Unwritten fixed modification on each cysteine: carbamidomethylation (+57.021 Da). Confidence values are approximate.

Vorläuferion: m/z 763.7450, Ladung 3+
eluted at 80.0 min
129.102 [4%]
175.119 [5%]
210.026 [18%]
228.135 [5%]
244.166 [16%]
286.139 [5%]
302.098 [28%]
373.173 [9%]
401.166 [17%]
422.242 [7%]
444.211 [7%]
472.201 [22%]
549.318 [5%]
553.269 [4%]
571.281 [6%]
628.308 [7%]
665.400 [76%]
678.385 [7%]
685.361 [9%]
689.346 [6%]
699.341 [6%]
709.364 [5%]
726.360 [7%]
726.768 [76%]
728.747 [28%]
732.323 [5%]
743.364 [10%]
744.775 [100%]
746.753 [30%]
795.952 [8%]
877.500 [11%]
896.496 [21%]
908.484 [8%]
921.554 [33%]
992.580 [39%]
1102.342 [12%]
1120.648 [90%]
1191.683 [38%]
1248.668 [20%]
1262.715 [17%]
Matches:
#1 ADDVAVQVGATAAGAAGAKPPAGVPK, probability 0.90
Mods: none
Formula: C99H165N29O33
Share of listed intensity explained: 52%
Bond coverage: 11 of 25
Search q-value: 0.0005
Protein: ADP-ribosylglycohydrolase (CHLRE_11g477950v5, A0A2K3D8I0)
Position in protein: 973-998
Organism: Chlamydomonas reinhardtii
Assigned peaks:
129.102 [4%] = y1-H2O
175.119 [5%] = ?
210.026 [18%] = ?
228.135 [5%] = int(VQ)
244.166 [16%] = y2
286.139 [5%] = int(DVA)
302.098 [28%] = b3
373.173 [9%] = a4
401.166 [17%] = b4
422.242 [7%] = int(PPAGV)
444.211 [7%] = a5
472.201 [22%] = b5
549.318 [5%] = ?
553.269 [4%] = b6-H2O
571.281 [6%] = ?
628.308 [7%] = ?
665.400 [76%] = y7
678.385 [7%] = ?
685.361 [9%] = ?
689.346 [6%] = ?
699.341 [6%] = b7
709.364 [5%] = ?
726.360 [7%] = ?
726.768 [76%] = ?
728.747 [28%] = ?
732.323 [5%] = ?
743.364 [10%] = ?
744.775 [100%] = ?
746.753 [30%] = ?
795.952 [8%] = y19^2
877.500 [11%] = ?
896.496 [21%] = ?
908.484 [8%] = ?
921.554 [33%] = y10
992.580 [39%] = y11
1102.342 [12%] = ?
1120.648 [90%] = y13
1191.683 [38%] = y14
1248.668 [20%] = ?
1262.715 [17%] = y15

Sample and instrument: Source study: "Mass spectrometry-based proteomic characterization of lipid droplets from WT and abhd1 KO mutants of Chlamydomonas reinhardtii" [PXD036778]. Species of origin: Chlamydomonas reinhardtii. Recorded for this sample: material: isolated lipid droplets; treatment: nitrogen starvation; genotype: abhd1-1 knockout. The protease here was trypsin. Data acquired on Q Exactive HF.